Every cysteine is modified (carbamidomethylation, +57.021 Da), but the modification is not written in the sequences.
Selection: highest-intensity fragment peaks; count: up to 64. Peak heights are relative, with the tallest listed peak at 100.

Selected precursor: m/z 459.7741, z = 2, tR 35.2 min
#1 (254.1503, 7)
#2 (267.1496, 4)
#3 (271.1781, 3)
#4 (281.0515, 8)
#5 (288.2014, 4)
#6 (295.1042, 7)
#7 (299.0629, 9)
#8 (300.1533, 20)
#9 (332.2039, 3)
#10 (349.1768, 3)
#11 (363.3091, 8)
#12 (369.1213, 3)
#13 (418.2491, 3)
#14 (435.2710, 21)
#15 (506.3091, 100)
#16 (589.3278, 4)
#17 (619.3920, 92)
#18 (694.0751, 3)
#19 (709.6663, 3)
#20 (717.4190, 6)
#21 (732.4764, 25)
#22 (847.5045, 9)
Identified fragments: 288.2014 (y2), 435.2710 (y3), 506.3091 (y4), 619.3920 (y5), 732.4764 (y6), 847.5045 (y7), 300.1533 (b3), 271.1781 (y2-NH3), 418.2491 (y3-NH3)
ID: ADILAFLR (almost certain, 99%)
Mods: none | Molecular formula: C43H71N11O11 | Calculated mass: 917.5335 Da | Precursor error: +0.2 ppm | Matched intensity: 80% | Taxon: Myxococcus xanthus | Measured neutral mass: 917.534 Da | Order not fixed by the main ion series: L7-R8

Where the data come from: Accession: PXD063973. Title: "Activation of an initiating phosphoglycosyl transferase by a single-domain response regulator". The biological material was derived from Myxococcus xanthus DK 1622. Sample details: strain: DK1622 background; material: cells. Digestion was done with trypsin. Instrument: Orbitrap Exploris 480; fragmentation: HCD.